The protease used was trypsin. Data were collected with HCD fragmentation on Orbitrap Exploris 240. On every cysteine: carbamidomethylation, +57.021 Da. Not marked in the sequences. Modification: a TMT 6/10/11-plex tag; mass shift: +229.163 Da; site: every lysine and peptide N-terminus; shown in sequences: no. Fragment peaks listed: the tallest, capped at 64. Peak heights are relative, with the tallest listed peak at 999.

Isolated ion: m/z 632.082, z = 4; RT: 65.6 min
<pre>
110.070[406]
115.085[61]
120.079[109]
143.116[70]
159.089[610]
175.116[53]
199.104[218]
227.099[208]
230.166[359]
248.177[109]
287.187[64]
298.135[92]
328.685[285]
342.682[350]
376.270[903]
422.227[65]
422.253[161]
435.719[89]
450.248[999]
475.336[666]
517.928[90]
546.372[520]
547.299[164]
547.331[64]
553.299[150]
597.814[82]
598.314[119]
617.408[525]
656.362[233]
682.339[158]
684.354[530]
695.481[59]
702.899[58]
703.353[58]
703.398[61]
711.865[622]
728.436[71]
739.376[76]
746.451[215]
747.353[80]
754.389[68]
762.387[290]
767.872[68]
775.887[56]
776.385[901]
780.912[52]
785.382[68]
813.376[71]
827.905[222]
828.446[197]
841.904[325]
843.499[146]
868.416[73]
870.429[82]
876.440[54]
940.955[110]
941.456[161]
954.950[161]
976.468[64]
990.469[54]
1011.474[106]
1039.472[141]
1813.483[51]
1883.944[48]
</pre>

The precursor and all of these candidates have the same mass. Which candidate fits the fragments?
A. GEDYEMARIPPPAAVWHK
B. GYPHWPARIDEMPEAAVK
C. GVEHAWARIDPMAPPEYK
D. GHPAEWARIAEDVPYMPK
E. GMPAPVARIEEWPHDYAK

Choice B (GYPHWPARIDEMPEAAVK). Number of matched b and y ions: 2 for A, 22 for B, 2 for C, 2 for D and 2 for E.

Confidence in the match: confident
Annotated peaks:
- b2, 450.248
- y1, 376.270
- b11²⁺, 776.385
- y2, 475.336
- b10²⁺, 711.865
- imm(W), 159.089
- b4, 684.354
- y4, 617.408
- y3, 546.372
- imm(H), 110.070
- intact tag, 230.166
- b4²⁺, 342.682
- b12²⁺, 841.904
- a4, 656.362
- internal PE-CO, 199.104
- y5, 746.451
- internal PE, 227.099
- y13²⁺, 828.446
- b3, 547.299
- y6²⁺, 422.253
- b14²⁺, 954.950
- internal PARIDE, 682.339
- internal PARID, 553.299
- y6, 843.499
- b8²⁺ 13C, 598.314
- internal PEA, 298.135
- b11³⁺, 517.928
- b5²⁺, 435.719
- b8²⁺, 597.814
- b5, 870.429
- y5-H2O, 728.436
- b11-NH3²⁺, 767.872
- b1, 287.187
- b10-NH3²⁺, 703.353
- b15²⁺, 990.469